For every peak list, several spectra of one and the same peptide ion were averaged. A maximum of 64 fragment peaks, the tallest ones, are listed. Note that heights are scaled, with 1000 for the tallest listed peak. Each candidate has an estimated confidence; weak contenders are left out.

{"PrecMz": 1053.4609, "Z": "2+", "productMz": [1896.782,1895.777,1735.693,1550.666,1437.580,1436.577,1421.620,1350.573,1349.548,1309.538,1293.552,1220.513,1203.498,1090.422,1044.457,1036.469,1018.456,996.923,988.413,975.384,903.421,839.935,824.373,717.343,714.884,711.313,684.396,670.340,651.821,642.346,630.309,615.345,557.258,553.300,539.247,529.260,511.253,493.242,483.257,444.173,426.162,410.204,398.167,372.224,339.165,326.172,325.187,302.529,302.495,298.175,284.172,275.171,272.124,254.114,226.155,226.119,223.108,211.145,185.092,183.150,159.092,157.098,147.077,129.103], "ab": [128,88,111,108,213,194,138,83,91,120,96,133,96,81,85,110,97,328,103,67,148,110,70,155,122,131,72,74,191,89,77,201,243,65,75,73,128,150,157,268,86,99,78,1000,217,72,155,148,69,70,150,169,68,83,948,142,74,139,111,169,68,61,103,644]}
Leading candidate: IPSSGDLSESDDWSEEPKQ (prob. 0.99)
Modifications: none
Chemical formula: C88H132N22O38
Monoisotopic mass: 2104.9073 Da
Protein: DNA gyrase inhibitor YacG (yacG, P0A8H8)
Protein positions: 47-65
Species: Escherichia coli
Stretches of unproven order: S4-D6, S10-D11
Fragment ions: [(147.077, "y1"), (159.092, "immonium W"), (183.150, "a2"), (211.145, "b2"), (254.114, "internal PSS-H2O"), (272.124, "internal PSS"), (275.171, "y2"), (298.175, "b3"), (372.224, "y3"), (444.173, "internal PSSGD"), (483.257, "y4-H2O"), (529.260, "a6"), (539.247, "b6-H2O"), (557.258, "b6"), (630.309, "y5"), (642.346, "a7"), (670.340, "b7"), (717.343, "y6"), (903.421, "y7"), (988.413, "y18-NH3++"), (996.923, "y18++"), (1018.456, "y8"), (1044.457, "precursor-H2O++"), (1203.498, "b12"), (1220.513, "y10"), (1349.548, "y11"), (1350.573, "y11 isotope"), (1436.577, "y12"), (1437.580, "y12 isotope"), (1895.777, "y17"), (1896.782, "y17 isotope")]

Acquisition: The sample originates from Escherichia coli. The fragmentation method was HCD.